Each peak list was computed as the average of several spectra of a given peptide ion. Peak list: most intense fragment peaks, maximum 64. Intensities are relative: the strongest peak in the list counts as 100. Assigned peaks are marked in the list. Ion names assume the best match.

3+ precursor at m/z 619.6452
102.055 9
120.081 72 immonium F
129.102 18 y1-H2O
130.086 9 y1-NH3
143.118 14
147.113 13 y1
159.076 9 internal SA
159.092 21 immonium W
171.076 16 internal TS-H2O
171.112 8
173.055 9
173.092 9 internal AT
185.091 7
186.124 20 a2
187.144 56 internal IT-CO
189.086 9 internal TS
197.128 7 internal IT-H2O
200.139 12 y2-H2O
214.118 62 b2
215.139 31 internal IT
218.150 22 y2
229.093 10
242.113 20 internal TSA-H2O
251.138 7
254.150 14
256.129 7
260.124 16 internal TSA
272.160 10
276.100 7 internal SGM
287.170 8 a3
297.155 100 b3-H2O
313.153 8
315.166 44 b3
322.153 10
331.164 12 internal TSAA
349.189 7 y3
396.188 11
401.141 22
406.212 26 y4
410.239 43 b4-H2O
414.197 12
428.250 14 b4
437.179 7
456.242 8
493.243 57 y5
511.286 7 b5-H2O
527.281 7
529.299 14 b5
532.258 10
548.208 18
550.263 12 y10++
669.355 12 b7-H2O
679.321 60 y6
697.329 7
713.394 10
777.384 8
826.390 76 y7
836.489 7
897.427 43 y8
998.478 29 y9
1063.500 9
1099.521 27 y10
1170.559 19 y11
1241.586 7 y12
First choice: (carb)-GITITSAATTAFWSGMAK (99%)
Mods: carbamylation on the N-terminus; Chemical formula: C82H129N21O26S; Intensity explained: 81%; From protein: Elongation factor G (fusA, P0A6M8); Residues whose order the peaks leave open: G1-I2

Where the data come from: The sample was sourced from Escherichia coli. Fragmentation by HCD.